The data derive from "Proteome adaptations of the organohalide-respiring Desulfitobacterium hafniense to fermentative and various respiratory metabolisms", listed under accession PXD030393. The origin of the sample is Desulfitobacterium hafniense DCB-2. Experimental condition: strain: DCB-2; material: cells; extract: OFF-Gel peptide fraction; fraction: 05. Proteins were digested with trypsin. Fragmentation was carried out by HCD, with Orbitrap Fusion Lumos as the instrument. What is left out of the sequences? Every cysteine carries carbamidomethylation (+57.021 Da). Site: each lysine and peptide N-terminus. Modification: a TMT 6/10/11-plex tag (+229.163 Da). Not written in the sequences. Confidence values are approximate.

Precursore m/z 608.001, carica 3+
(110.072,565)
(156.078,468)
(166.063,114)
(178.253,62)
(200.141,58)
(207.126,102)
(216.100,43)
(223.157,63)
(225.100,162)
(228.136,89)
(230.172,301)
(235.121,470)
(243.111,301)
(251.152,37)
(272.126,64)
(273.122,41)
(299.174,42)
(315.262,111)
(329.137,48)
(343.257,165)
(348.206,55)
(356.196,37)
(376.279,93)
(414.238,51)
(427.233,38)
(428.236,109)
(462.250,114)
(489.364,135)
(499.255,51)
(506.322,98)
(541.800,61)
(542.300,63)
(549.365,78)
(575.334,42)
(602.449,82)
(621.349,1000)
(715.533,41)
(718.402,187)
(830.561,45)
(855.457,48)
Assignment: IYDPHINIAEAISH
How sure: 99%
Calculated monoisotopic mass: 1820.9624 Da
Intensity explained: 85%
Protein: Pyruvate kinase (Dhaf_2755, B8FWG8)
Residues: 342-355
Organism: Desulfitobacterium hafniense
Observed mass: 1820.981 Da
Peptide ends: one end was not made by the enzyme
Order not shown by the fragments: I6-N7, I8-E10
Fragment matches:
- 110.072: imm(H)
- 156.078: y(1)
- 200.141: int(IN-CO)
- 207.126: int(PH-CO)
- 223.157: int(HI-CO)
- 225.100: y(2)-H2O
- 228.136: int(IN)
- 230.172: whole tag
- 235.121: int(PH)
- 243.111: y(2)
- 251.152: int(HI)
- 272.126: int(AEA)
- 299.174: int(NIA)
- 315.262: a(1)
- 343.257: b(1)
- 348.206: int(PHI)
- 356.196: y(3)
- 427.233: y(4)
- 428.236: b(5)++
- 462.250: int(PHIN)
- 506.322: b(2)
- 541.800: b(7)++
- 542.300: b(7)++ isotope
- 575.334: int(PHINI)
- 621.349: b(3)
- 718.402: b(4)
- 855.457: b(5)